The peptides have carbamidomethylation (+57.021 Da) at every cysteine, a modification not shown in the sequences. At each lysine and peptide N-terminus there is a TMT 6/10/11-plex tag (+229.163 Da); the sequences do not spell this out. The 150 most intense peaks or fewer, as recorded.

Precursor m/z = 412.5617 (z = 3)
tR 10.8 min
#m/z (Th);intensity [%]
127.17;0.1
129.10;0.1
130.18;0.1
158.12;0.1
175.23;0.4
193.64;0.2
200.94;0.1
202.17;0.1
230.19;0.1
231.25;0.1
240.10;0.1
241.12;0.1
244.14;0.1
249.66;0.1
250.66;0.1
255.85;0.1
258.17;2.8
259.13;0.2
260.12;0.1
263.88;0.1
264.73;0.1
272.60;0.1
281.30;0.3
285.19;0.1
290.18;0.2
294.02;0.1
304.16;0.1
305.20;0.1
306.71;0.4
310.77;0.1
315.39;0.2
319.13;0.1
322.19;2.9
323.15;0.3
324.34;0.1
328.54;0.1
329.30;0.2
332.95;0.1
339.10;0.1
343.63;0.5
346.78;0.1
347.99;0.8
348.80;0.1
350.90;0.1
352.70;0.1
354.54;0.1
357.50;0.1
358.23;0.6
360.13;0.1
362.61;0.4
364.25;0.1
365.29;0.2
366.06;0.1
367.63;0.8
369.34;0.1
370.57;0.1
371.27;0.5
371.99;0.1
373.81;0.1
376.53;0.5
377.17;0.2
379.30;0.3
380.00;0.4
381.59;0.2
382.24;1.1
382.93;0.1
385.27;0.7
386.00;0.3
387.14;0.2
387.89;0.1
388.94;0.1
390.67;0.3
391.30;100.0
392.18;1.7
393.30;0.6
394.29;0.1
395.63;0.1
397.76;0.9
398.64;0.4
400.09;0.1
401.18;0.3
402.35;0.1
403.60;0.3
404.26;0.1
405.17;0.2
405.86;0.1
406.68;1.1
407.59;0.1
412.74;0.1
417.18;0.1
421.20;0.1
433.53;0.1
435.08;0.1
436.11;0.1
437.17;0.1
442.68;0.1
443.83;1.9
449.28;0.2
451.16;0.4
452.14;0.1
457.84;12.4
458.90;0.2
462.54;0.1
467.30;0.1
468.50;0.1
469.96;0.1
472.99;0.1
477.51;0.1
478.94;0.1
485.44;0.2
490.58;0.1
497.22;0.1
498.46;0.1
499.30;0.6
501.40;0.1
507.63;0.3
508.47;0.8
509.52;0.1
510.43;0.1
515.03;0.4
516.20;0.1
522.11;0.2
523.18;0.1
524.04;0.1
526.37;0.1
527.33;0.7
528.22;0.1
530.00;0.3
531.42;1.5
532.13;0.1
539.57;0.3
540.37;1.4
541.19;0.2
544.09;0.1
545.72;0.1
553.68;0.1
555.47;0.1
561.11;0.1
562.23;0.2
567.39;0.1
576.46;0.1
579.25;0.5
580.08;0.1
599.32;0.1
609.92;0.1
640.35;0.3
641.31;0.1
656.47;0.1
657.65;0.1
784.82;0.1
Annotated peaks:
322.19,y2
457.84,b6²⁺
Interpretation: RTGIQEM(+15.99)R
Probability correct: 90%
Molecular formula: C47[13C]4H91N16[15N]O16S
Mass error: -1.8 ppm
Bonds covered: 1 of 7
Species: Mus musculus
Observed mass: 1234.663 Da
Stretches of unproven order: R1-E6, M7-R8

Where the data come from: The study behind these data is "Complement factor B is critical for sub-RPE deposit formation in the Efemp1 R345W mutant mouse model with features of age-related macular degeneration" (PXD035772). Species: Mus musculus. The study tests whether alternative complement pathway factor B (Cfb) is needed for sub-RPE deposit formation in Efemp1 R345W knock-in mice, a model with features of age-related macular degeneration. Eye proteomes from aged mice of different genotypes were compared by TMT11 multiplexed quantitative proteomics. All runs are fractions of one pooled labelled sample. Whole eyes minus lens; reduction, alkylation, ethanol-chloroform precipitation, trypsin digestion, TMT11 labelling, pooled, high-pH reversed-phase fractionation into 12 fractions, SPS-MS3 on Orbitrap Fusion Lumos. Peptides were produced with trypsin as the protease. Run on Orbitrap Fusion Lumos, fragmented with CID. Low-resolution MS/MS; allow 0.5 m/z on fragment masses.